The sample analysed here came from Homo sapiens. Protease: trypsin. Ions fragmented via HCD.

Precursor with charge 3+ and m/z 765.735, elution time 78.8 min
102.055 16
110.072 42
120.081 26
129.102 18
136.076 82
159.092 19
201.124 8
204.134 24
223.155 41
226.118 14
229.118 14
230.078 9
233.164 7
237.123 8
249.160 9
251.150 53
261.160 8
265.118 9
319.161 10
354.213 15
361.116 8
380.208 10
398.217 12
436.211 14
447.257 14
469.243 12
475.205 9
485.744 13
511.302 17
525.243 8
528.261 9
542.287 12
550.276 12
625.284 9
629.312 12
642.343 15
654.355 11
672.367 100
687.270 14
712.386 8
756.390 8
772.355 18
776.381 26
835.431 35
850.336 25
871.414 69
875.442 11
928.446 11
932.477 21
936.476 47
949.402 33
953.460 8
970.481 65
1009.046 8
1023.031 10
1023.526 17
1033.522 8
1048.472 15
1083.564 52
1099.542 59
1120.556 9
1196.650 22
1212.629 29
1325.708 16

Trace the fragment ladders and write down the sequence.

The neutral mass calculated from the precursor m/z 765.735 and charge 3+ is 2294.183 Da.

y ions read from the C-terminal end; the starting point is water plus a proton (19.018):
y2 204.134: +185.116 = maybe G + K; order not shown
y3 319.161: +115.027 = D
y4 447.257: +128.096 = K
y6 672.367: +225.110 = maybe P + Q; order not shown
y7 835.431: +163.064 = Y
y8 936.476: +101.045 = T
y9 1099.542: +163.066 = Y
y10 1212.629: +113.087 = L/I
y11 1325.708: +113.079 = L/I
Interval from the last y ion to the full peptide (MH+): 969.48 = residues left unassigned

The b ions, taken from the N-terminus, build up from a proton (1.007):
b2 251.150: +250.143 = maybe H + L/I; order not shown
b3 398.217: +147.067 = F
b4 511.302: +113.085 = L/I
b5 642.343: +131.041 = M
b6 756.390: +114.047 = N
b7 871.414: +115.024 = D
b8 970.481: +99.067 = V
b9 1083.564: +113.083 = L/I
b10 1196.650: +113.086 = L/I

These singly charged ions give only part of the sequence: [gap 250.143]FLMNDVLLYTY[gap 225.110]KD[gap 185.116]. Each L may be isoleucine.

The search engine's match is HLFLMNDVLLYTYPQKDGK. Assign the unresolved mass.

HL weighs 250.143, for the gap of 250.143.
PQ weighs 225.111, for the gap of 225.110.
GK weighs 185.116, for the gap of 185.116.
Whole peptide: calculated 2294.177 Da, measured 2294.183.

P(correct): 99%
Peak assignments: imm(H) at 110.072, imm(F) at 120.081, y1-18 at 129.102, imm(Y) at 136.076, y2 at 204.134, a2 at 223.155, int(PQ) at 226.118, int(ND) at 230.078, int(LF-28) at 233.164, int(YT-28) at 237.123, b2 at 251.150, int(LF) at 261.160, int(YT) at 265.118, y3 at 319.161, int(PQK) at 354.213, int(MND) at 361.116, b3-18 at 380.208, b3 at 398.217, b7(2+) at 436.211, y4 at 447.257, int(PQKD) at 469.243, b8(2+) at 485.744, b4 at 511.302, b9(2+) at 542.287, y9(2+) at 550.276, b5 at 642.343, y6-18 at 654.355, y6 at 672.367, b6 at 756.390, y7 at 835.431, b7 at 871.414, y8 at 936.476, b8-17 at 953.460, b8 at 970.481, y17(2+) at 1023.031, y17(2+)+i at 1023.526, b9 at 1083.564, y9 at 1099.542, b10 at 1196.650, y10 at 1212.629, y11 at 1325.708